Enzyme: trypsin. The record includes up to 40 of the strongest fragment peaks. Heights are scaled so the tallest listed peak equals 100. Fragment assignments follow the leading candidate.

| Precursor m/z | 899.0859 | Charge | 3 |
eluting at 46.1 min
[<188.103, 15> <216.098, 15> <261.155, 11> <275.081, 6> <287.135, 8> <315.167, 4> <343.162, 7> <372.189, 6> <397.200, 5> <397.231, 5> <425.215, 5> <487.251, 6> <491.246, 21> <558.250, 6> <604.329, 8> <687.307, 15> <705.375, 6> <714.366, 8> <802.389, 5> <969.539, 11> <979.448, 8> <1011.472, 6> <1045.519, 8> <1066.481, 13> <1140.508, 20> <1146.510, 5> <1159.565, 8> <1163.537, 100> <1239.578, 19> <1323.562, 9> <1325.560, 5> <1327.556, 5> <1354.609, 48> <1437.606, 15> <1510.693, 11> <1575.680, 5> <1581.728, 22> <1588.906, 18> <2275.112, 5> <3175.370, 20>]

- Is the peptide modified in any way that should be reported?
  Yes, this peptide has carbamidomethylation on C13 and carbamidomethylation on C16.

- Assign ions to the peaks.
  y2 +NK (261.16); y4 +TE (491.25); y5 +L (604.33); y6 +T (705.38); y8 +C(+57.02)N (979.45); y9 +S (1066.48); y10 +P (1163.54); y11 +C(+57.02) (1323.56); y12 +N (1437.61); b6 (714.37); b9 +MSL (1045.52); b10 +N (1159.57); y3-H2O (372.19); y7-NH3 (802.39); y10-NH3 (1146.51); NT-CO internal (188.10); NT internal (216.10); NC(+57.02) internal (275.08); SLN internal (315.17)

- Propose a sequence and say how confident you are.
  IEKDEVMSLNVNC(+57.02)PSC(+57.02)NTLTENK
Assignment confidence: secure